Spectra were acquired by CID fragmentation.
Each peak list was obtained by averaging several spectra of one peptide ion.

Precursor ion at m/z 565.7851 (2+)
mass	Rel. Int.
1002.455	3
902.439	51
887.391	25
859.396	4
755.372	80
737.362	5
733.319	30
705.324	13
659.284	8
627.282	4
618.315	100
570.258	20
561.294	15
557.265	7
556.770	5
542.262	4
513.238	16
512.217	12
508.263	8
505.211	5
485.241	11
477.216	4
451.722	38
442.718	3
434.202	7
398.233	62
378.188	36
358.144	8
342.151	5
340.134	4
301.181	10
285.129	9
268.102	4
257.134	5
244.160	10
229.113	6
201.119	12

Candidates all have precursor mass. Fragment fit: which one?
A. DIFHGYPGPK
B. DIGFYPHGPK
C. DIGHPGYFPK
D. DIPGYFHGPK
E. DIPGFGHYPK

A fits best.

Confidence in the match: high, 99%
Fragment matches:
mz,ion
244.160,y2
301.181,y3
398.233,y4
561.294,y5
618.315,y6
755.372,y7
378.188,y7++
902.439,y8
451.722,y8++
508.263,y9++
229.113,b2
513.238,b4
570.258,b5
733.319,b6
887.391,b8
201.119,a2
485.241,a4
542.262,a5
705.324,a6
859.396,a8
556.770,parent-H2O++
557.265,parent-NH3++
257.134,internal-FH-CO
285.129,internal-FH
342.151,internal-FHG
358.144,internal-HGY
505.211,internal-FHGY